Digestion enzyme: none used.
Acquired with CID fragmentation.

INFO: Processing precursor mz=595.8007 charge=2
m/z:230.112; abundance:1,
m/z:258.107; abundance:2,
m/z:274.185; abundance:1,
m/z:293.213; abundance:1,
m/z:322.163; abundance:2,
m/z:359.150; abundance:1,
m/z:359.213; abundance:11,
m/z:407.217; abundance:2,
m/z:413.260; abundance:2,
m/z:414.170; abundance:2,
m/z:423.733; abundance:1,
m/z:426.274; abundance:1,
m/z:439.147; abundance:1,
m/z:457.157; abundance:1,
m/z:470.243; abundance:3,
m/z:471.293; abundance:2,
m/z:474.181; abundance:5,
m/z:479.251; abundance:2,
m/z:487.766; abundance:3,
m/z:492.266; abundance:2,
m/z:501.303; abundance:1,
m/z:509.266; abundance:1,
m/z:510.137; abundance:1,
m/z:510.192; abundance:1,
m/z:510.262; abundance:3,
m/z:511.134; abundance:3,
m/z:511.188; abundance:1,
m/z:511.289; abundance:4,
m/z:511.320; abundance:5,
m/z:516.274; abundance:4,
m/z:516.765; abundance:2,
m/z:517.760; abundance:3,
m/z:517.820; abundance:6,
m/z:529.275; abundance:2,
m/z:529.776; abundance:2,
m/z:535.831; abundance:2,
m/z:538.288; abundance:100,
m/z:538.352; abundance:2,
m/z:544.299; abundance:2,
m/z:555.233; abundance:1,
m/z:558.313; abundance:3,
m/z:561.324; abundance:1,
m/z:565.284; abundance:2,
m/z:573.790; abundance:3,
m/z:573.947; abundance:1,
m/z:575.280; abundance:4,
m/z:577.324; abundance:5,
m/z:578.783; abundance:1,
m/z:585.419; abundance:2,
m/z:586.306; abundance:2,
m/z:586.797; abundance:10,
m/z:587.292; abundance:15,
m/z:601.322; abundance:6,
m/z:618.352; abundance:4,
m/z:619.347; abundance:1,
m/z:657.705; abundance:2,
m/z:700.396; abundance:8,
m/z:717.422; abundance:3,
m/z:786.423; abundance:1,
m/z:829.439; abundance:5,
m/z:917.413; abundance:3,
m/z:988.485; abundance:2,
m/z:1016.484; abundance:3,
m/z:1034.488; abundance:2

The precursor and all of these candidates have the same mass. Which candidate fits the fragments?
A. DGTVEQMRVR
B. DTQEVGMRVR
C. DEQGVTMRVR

DTQEVGMRVR, choice B.

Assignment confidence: almost certain, 99%
Explained peaks: 274.185 [y_2 +VR] | 561.324 [y_4 +MR] | 618.352 [y_5 +G] | 717.422 [y_6 +V] | 359.213 [y_6^2] | 423.733 [y_7^2 +E] | 487.766 [y_8^2 +Q] | 538.288 [y_9^2 +T] | 474.181 [b_4] | 917.413 [b_8] | 1016.484 [b_9 +V] | 413.260 [y_3-17] | 544.299 [y_4-17] | 601.322 [y_5-17] | 700.396 [y_6-17] | 829.439 [y_7-17] | 479.251 [y_8-17^2] | 529.275 [y_9-18^2] | 529.776 [y_9-17^2] | 457.157 [b_4-17] | 555.233 [b_5-18] | 988.485 [a_9] | 586.797 [p-18^2] | 587.292 [p-17^2] | 230.112 [internal TQ] | 258.107 [internal QE]